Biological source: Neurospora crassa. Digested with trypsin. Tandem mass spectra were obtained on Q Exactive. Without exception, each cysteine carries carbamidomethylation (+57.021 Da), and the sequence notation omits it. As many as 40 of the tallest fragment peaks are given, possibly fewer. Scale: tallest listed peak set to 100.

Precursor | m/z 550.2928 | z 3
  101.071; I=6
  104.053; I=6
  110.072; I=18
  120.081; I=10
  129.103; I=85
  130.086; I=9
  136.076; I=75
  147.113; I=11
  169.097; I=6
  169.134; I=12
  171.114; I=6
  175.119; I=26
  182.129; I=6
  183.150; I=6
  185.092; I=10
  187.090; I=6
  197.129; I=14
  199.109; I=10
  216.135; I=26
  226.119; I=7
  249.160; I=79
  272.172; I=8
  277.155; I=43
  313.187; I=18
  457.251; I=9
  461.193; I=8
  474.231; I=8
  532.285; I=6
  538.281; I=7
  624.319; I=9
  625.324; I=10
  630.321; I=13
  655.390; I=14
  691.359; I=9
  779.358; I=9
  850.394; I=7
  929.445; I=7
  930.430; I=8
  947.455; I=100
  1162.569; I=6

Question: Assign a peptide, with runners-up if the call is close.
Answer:
* IYLPSKPATQSSNSR: 0.99

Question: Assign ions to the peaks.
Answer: 175.119 y1, 779.358 y7, 850.394 y8, 947.455 y9, 474.231 y9++, 538.281 y10++, 630.321 y12++, 277.155 b2, 929.445 y9-H2O, 930.430 y9-NH3, 249.160 a2, 169.097 int(PA), 185.092 int(PS), 216.135 int(SK), 313.187 int(PSK), 101.071 imm(Q), 136.076 imm(Y)

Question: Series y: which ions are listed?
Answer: y1, y7, y8, y9, y10 and y12.